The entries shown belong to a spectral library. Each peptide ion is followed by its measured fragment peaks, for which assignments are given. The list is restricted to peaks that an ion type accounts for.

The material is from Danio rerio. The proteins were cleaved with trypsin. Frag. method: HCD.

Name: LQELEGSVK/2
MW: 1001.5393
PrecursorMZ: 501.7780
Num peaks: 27
129.102 23 y1-H2O
130.087 10 y1-NH3
147.113 22 y1
214.155 5 a2
215.139 10 int(EL-CO)
225.124 25 b2-NH3
240.099 3 int(QE-H2O)
242.150 36 b2
243.135 11 int(EL)
246.182 12 y2
256.093 5 int(EGS-H2O)
258.109 6 int(QE)
274.104 3 int(EGS)
300.156 3 int(LEG)
333.214 9 y3
354.167 11 b3-NH3
371.193 9 b3
372.223 4 y4-H2O
390.235 36 y4
436.231 30 y8-H2O^2
519.278 31 y5
632.363 34 y6
743.395 23 y7-H2O
761.405 100 y7
871.454 5 y8-H2O
872.438 44 y8-NH3
889.465 19 y8
Probability: 99%

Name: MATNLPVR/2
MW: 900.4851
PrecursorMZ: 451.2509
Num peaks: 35
104.053 75 imm M
145.098 2 int(AT-CO)
155.082 2 int(AT-H2O)
158.093 2 y1-NH3
169.134 2 int(PV-CO)
173.093 5 int(AT)
175.091 69 a2
175.119 27 y1
197.129 5 int(PV)
198.088 3 int(TN-H2O)
200.139 2 int(NL-CO)
203.086 32 b2
216.099 16 int(TN)
228.135 2 int(NL)
269.125 4 int(ATN-H2O)
274.188 6 y2
286.123 3 b3-H2O
287.136 4 int(ATN)
304.133 5 b3
329.184 3 int(TNL)
353.230 2 y3-H2O
354.214 23 y3-NH3
371.241 67 y3
376.725 8 y7-H2O^2
400.166 2 b4-H2O
467.298 3 y4-NH3
484.325 30 y4
581.342 8 y5-NH3
598.369 45 y5
681.406 4 y6-H2O
682.390 6 y6-NH3
699.417 100 y6
752.444 17 y7-H2O
753.435 8 y7-NH3
770.454 68 y7
Probability: 99%

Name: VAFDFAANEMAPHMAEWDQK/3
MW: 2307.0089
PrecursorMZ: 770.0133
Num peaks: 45
159.092 7 imm W
171.113 62 b2
186.088 11 int(AN)
191.118 33 int(AF-CO)
219.113 26 int(AF)
235.107 27 int(FD-CO)
235.121 10 int(PH)
244.093 20 int(NE)
257.126 7 int(AAN)
257.161 21 y2-H2O
258.146 30 y2-NH3
263.103 53 int(FD)
275.172 30 y2
315.131 19 int(ANE)
318.183 7 b3
334.141 49 int(AFD)
375.135 9 int(NEM)
386.167 10 int(AANE)
390.198 14 y3
405.177 11 int(DFAA)
410.172 16 int(FDF)
433.210 17 b4
437.198 6 int(MAPH)
446.172 10 int(ANEM)
481.210 8 int(AFDF)
522.734 10 y8^2
566.240 15 int(PHMAE)
571.262 16 y9^2
576.280 18 y4
705.326 11 y5
752.318 9 int(PHMAEW)
776.359 22 y6
793.840 11 y13^2
829.360 16 y14^2
864.877 12 y15^2
907.398 19 y7
1044.458 15 y8
1123.504 6 y9-H2O
1124.499 7 y9-NH3
1141.513 100 y9
1212.549 31 y10
1343.591 17 y11
1455.603 9 y12-NH3
1586.680 8 y13
1587.680 10 y13 iso1
Probability: 99%

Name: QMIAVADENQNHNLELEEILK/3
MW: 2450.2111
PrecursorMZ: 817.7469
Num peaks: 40
171.113 12 int(AV)
185.129 14 int(IA)
232.112 68 a2
242.096 62 b2-H2O
243.080 14 b2-NH3
243.135 21 int(LE)
260.107 83 b2
260.198 68 y2
355.181 20 b3-H2O
356.164 100 b3-NH3
372.177 16 int(ELE)
373.193 30 b3
373.282 27 y3
426.219 25 b4-H2O
427.202 61 b4-NH3
502.325 20 y4
525.286 12 b5-H2O
619.344 10 y10^2
711.351 11 b7-H2O
731.888 11 y12-NH3^2
744.453 17 y6
797.417 15 y13^2
812.078 37 precursor-NH3^3
845.388 19 b15-H2O^2
861.938 23 y14^2
873.493 13 y7
901.931 13 b16-H2O^2
910.938 13 b16^2
919.452 26 y15^2
946.460 19 y16-NH3^2
954.969 67 y16^2
986.579 20 y8
1004.506 32 y17^2
1030.975 16 b18-H2O^2
1031.482 25 b18-H2O^2 iso1
1040.021 38 y18^2
1096.572 22 y19^2
1100.626 31 y9
1237.682 20 y10
1351.728 20 y11
Probability: 99%

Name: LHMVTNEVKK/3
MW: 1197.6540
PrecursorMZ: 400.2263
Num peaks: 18
129.103 100 y1-H2O
130.087 25 y1-NH3
147.113 34 y1
223.157 19 a2
243.159 12 y4-H2O^2
244.094 13 int(NE)
251.151 85 b2
269.108 12 int(HM)
275.209 30 y2
368.178 13 int(HMV)
374.277 18 y3
382.192 76 b3
481.261 23 b4
485.309 18 y4-H2O
503.319 13 y4
564.298 20 b5-H2O
617.362 14 y5
718.413 31 y6
Probability: 99%

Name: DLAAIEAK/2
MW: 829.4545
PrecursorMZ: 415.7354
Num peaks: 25
88.040 3 a1
102.055 1 imm E
115.087 2 int(AA-CO)
129.103 8 y1-H2O
130.087 5 y1-NH3
143.082 2 int(AA)
147.113 10 y1
157.134 3 int(LA-CO)
185.129 3 int(LA)
200.140 3 y2-H2O
201.124 100 a2
215.140 2 int(IE-CO)
218.151 17 y2
225.124 1 int(IE-H2O)
229.119 18 b2
243.135 5 int(IE)
256.166 6 int(LAA)
300.156 5 b3
314.173 4 int(AIE)
329.183 9 y3-H2O
347.194 8 y3
385.209 5 int(AAIE)
460.278 7 y4
531.315 13 y5
602.352 36 y6
Probability: 99%